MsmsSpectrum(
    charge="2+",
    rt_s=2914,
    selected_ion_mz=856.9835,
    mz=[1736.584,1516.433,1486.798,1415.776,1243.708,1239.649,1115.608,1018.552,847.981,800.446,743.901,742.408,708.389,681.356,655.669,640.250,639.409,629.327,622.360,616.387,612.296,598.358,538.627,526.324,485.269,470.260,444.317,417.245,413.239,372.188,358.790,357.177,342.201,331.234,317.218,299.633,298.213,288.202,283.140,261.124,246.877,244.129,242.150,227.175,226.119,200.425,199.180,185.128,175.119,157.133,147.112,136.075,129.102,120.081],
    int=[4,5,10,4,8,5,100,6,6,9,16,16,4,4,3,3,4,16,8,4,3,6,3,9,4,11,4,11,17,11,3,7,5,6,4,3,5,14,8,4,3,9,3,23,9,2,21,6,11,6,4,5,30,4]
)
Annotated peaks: 175.119 y1+; 288.202 y2+; 417.245 y3+; 629.327 y5+; 742.408 y6+; 1018.552 y8+; 1115.608 y9+; 1243.708 y10+; 622.360 y10++; 1415.776 y12+; 708.389 y12++; 1486.798 y13+; 743.901 y13++; 800.446 y14++; 227.175 b2+; 298.213 b3+; 470.260 b5+; 598.358 b6+; 612.296 y5-NH3+; 199.180 a2+; 847.981 precursor-H2O++; 157.133 LA-CO internal; 185.128 LA internal; 242.150 LAG internal; 244.129 DK internal; 261.124 PY internal; 357.177 LAGD internal; 372.188 AGDK internal; 136.075 Imm-Y
Potential peptides:
#1 ILAGDKPYILPDELR | confident, 99%
PTMs: none
Chemical formula: C79H129N19O23
Monoisotopic mass: 1711.9509 Da
Error: +0.9 ppm
Explained intensity: 71%
Bonds covered: 11 of 14
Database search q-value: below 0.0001
Source protein: Alpha-actinin, sarcomeric (LOC103514051, A0A3Q0J343)
Observed mass: 1711.952 Da

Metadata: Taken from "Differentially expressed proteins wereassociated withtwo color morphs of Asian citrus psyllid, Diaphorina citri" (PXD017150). The biological source of the sample is Diaphorina citri. enzyme=trypsin. Spectra were acquired on Q Exactive.